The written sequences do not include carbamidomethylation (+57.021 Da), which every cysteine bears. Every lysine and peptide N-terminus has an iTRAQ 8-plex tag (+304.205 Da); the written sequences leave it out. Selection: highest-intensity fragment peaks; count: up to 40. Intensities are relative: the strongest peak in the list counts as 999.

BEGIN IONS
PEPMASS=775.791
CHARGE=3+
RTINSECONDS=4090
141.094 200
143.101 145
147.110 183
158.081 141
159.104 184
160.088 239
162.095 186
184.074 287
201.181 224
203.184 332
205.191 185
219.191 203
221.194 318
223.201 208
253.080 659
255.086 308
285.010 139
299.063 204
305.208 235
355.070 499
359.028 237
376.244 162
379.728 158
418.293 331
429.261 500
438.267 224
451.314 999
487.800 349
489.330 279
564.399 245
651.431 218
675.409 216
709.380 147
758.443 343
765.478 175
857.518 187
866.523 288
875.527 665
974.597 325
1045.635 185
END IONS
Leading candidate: LAWTVVASEVVTNSLK
Assignment confidence: 0.99
Close rivals: n/a
Modified residues: only the fixed ones | Molecular formula: C92[13C]14H177N25[15N]2O30 | Monoisotopic mass: 2324.3565 Da | Order not shown by the fragments: T4-V5, S8-V11
Identified fragments:
418.293 b1
451.314 y1
489.330 b2
564.399 y2
651.431 y3
675.409 b3
758.443 b4-H2O
765.478 y4
857.518 b5-H2O
866.523 y5
875.527 b5
974.597 b6
1045.635 b7

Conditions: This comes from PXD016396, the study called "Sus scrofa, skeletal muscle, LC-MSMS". Species sampled: Sus scrofa domesticus. Enzyme used for proteolysis: trypsin. Spectra were recorded on Orbitrap Fusion using HCD fragmentation.